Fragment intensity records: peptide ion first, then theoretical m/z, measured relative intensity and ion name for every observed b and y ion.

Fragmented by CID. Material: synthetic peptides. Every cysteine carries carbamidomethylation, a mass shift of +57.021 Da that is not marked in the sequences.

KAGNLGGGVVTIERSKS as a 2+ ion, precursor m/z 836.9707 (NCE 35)
371.204 1 b4
477.278 5 y4
484.288 3 b5
538.309 2 y10^2
541.309 1 b6
595.330 2 y12^2
598.331 2 b7
606.321 6 y5
655.352 2 b8
676.886 4 b14^2
708.894 2 y14^2
719.405 5 y6
720.402 6 b15^2
737.405 12 y15^2
754.421 5 b9
772.923 18 y16^2
784.449 100 b16^2
820.452 12 y7
853.489 4 b10
919.521 11 y8
954.537 2 b11
1018.589 3 y9
1067.621 3 b12
1075.611 4 y10
1132.632 7 y11
1189.654 24 y12
1196.663 5 b13
1302.738 5 y13
1416.781 1 y14
1439.797 1 b15
1473.802 2 y15
1544.839 2 y16

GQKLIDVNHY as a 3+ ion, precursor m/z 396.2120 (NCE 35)
182.081 21 y1
186.087 19 b2
214.137 2 b4^2
266.629 47 y4^2
270.679 43 b5^2
314.182 14 b3
324.143 52 y5^2
328.192 53 b6^2
377.727 26 b7^2
380.685 24 y6^2
427.266 29 b4
433.183 95 y3
434.748 5 b8^2
437.227 3 y7^2
501.274 86 y8^2
503.277 17 b9^2
532.251 69 y4
540.350 31 b5
565.304 2 y9^2
647.278 100 y5
655.377 17 b6
760.362 2 y6

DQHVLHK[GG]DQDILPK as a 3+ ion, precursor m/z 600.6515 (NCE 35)
244.166 25 y2
357.250 5 y3
365.685 3 b6^2
381.152 8 b3
470.334 17 y4
480.220 8 b4
486.754 7 b7^2
535.796 10 y8^2
544.268 16 b8^2
585.361 7 y5
593.304 4 b5
604.325 2 y9^2
608.297 3 b9^2
660.867 19 y10^2
665.810 16 b10^2
710.401 24 y11^2
713.419 15 y6
722.352 20 b11^2
730.363 9 b6
778.931 100 y12^2
827.421 6 b13^2
828.446 9 y7
972.501 1 b7
1070.584 2 y8
1087.528 1 b8

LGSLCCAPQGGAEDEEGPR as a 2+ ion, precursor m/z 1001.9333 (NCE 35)
329.193 3 y3
458.236 3 y4
587.278 7 y5
621.273 1 y12^2
702.305 7 y6
736.807 1 y14^2
762.327 9 b7
816.823 7 y15^2
831.348 7 y7
873.365 3 y16^2
902.385 4 y8
916.881 2 y17^2
945.391 2 y18^2
959.406 8 y9
987.439 5 b9
1016.428 18 y10
1044.460 3 b10
1101.482 1 b11
1144.487 2 y11
1172.519 3 b12
1241.539 100 y12
1301.561 4 b13
1312.576 18 y13
1416.588 5 b14
1472.607 11 y14
1545.631 1 b15
1632.638 4 y15
1674.673 4 b16

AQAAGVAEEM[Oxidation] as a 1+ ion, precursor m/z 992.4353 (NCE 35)
342.177 8 b4
424.138 4 y3
495.176 39 y4
498.267 25 b6
569.304 16 b7
594.244 16 y5
651.265 55 y6
698.347 57 b8
722.303 48 y7
793.340 75 y8
827.389 100 b9

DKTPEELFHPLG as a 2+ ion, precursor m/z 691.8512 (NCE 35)
244.129 14 b2
286.176 17 y3
345.177 18 b3
406.719 1 y7^2
423.235 6 y4
519.766 4 y9^2
549.267 3 b9^2
570.303 21 y5
571.272 4 b5
597.793 3 b10^2
634.338 19 y11^2
654.335 21 b11^2
683.388 34 y6
700.315 2 b6
812.430 6 y7
813.399 6 b7
941.473 3 y8
960.467 9 b8
1038.526 100 y9
1097.526 28 b9
1139.573 27 y10

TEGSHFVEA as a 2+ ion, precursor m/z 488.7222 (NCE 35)
219.098 9 y2
231.098 21 b2
318.166 1 y3
379.677 7 b7^2
444.198 100 b8^2
465.234 2 y4
512.210 2 b5
602.293 1 y5
659.278 4 b6
689.325 1 y6
746.347 40 y7
758.347 46 b7
887.389 11 b8

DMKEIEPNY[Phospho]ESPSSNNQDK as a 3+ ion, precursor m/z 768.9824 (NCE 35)
247.075 2 b2
262.140 4 y2
375.170 3 b3
390.198 2 y3
396.678 1 y7^2
445.204 50 y8^2
479.221 4 b8^2
488.720 35 y9^2
504.241 9 y4
553.241 4 y10^2
600.736 21 b9^2
617.296 37 b5
618.284 18 y5
665.257 26 b10^2
674.756 9 y11^2
705.316 23 y6
708.773 47 b11^2
731.778 11 y12^2
746.339 87 b6
757.299 55 b12^2
780.304 100 y13^2
792.348 20 y7
800.815 9 b13^2
843.392 2 b7
844.825 58 y14^2
889.401 81 y8
901.367 7 y15^2
957.435 9 b8
958.374 8 b16^2
965.889 5 y16^2
976.433 37 y9
1022.404 13 b17^2
1029.936 9 y17^2
1079.917 6 b18^2
1095.456 2 y18^2
1105.476 12 y10
1200.464 6 b9
1329.507 15 b10
1348.505 1 y11
1416.539 21 b11